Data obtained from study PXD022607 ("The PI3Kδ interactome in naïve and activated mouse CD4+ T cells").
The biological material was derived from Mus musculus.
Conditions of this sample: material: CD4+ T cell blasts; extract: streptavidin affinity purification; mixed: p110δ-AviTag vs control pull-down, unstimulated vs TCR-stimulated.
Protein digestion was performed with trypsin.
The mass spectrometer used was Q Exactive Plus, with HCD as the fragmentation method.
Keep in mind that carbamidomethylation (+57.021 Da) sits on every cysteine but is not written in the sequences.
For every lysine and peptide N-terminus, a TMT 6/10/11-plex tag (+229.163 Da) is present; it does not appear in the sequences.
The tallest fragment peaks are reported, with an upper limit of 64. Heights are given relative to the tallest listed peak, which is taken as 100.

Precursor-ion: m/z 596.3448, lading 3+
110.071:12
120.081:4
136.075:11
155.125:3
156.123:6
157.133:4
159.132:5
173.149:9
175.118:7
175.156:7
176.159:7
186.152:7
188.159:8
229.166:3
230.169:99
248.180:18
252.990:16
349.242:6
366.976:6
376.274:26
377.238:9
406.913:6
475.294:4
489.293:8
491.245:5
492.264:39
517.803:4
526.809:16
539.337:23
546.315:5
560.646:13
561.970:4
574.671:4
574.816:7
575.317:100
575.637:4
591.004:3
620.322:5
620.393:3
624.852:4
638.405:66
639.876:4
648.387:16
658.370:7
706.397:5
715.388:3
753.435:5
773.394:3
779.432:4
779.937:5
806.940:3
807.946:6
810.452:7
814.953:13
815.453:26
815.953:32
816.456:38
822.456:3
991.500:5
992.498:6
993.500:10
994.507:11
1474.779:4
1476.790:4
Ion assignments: y1 at 376.27, y2 at 539.34, y3 at 638.41, y4 at 753.44, y5 at 810.45, y7(2+) at 648.39, b1 at 377.24, b2 at 492.26, b3 at 620.32, b4(2+) at 489.29, b5(2+) at 517.80, b6(2+) at 575.32, b7(2+) at 624.85, y3-H2O at 620.39, y7-NH3(2+) at 639.88, a1 at 349.24, internal DQKG at 658.37, immonium F at 120.08, immonium Y at 136.08, tag ion at 230.17
Suggested sequence: FDQKGDVYK [high, 99%]
Molecular formula: C74[13C]12H134N15[15N]3O22 | Error: -6.0 ppm | Matched intensity: 54% | Cleavages seen: 8 of 8 | Source protein: Lipoamide acyltransferase component of branched-chain alpha-keto acid dehydrogenase complex, mitochondrial (Dbt, P53395) | Residues: 432-440 | Measured neutral mass: 1786.013 Da | Residues whose order the peaks leave open: none